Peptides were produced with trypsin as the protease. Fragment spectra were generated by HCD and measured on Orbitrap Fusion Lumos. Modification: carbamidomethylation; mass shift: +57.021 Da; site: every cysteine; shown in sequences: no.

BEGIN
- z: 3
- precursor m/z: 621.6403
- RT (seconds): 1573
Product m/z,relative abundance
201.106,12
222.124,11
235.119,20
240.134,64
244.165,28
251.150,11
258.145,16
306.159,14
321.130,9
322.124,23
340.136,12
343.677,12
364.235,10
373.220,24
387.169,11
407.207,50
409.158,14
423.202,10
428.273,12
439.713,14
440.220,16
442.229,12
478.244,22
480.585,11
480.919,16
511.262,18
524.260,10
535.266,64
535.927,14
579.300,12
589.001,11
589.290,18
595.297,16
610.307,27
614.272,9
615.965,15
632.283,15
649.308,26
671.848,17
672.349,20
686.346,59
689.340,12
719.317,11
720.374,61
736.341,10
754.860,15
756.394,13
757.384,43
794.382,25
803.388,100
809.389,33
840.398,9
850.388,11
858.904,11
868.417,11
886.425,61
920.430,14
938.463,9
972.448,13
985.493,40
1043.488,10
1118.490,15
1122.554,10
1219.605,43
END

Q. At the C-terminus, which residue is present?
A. It is arginine (R).

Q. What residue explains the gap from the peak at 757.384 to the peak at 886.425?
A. Spacing 129.041 -> glutamate (E), residue mass 129.043.

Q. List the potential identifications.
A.
1) KEPMGTPHVEAPSEPTR (0.99)

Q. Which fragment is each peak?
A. 373.220 y3; 589.290 y5; 686.346 y6; 343.677 y6^2; 757.384 y7; 886.425 y8; 985.493 y9; 1122.554 y10; 1219.605 y11; 610.307 y11^2; 689.340 y13^2; 754.860 y14^2; 803.388 y15^2; 535.927 y15^3; 258.145 b2; 439.713 b8^2; 794.382 b15^2; 868.417 y8-H2O; 858.904 y16-H2O^2; 240.134 b2-H2O; 615.965 precursor-NH3^3; 235.119 int(PH); 387.169 int(PMGT)